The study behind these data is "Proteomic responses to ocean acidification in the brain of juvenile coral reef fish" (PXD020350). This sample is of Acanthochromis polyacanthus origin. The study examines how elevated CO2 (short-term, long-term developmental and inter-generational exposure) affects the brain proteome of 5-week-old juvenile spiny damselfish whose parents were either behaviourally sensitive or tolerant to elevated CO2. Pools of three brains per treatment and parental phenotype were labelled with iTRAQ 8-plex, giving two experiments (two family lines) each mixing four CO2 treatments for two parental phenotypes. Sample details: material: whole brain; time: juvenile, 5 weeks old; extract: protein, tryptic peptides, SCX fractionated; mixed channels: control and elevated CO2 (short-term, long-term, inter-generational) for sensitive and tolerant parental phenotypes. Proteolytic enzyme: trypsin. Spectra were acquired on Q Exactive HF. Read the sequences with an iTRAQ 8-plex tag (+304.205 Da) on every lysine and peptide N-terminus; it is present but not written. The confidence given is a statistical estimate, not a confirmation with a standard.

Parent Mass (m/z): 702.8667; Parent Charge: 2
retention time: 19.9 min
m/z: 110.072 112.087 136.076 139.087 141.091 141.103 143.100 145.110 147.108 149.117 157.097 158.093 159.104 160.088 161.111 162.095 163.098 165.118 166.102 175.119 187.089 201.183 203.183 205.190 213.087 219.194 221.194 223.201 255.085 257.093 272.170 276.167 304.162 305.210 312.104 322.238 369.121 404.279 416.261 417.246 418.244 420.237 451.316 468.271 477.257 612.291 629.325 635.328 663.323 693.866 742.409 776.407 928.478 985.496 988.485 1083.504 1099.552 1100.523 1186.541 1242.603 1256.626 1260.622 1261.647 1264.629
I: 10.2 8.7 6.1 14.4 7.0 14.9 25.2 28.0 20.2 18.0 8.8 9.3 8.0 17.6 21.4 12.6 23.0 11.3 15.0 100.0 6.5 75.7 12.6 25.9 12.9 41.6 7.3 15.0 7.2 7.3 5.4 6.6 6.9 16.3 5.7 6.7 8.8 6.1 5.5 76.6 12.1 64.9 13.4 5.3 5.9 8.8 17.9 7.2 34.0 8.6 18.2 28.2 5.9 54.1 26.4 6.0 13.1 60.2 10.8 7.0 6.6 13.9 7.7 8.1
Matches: {"DGGELPDIER": 0.99}
Modified residues: only the fixed ones
Theoretical neutral mass: 1403.7199 Da
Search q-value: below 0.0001
Neutral mass: 1403.719 Da
Residues the ladder does not order: G3-E4, P6-D7
Interpreted peaks: y1 at 175.119, y3 at 417.246, b1 at 420.237, y9 at 985.496, b4 at 663.323, b5 at 776.407, b7 at 988.485, y6 at 742.409, y5 at 629.325, whole tag at 305.210, y1-NH3 at 158.093, y5-NH3 at 612.291, imm. R-NH3 at 112.087, parent-H2O^2 at 693.866, a4 at 635.328, y2 at 304.162, b2 at 477.257, y8 at 928.478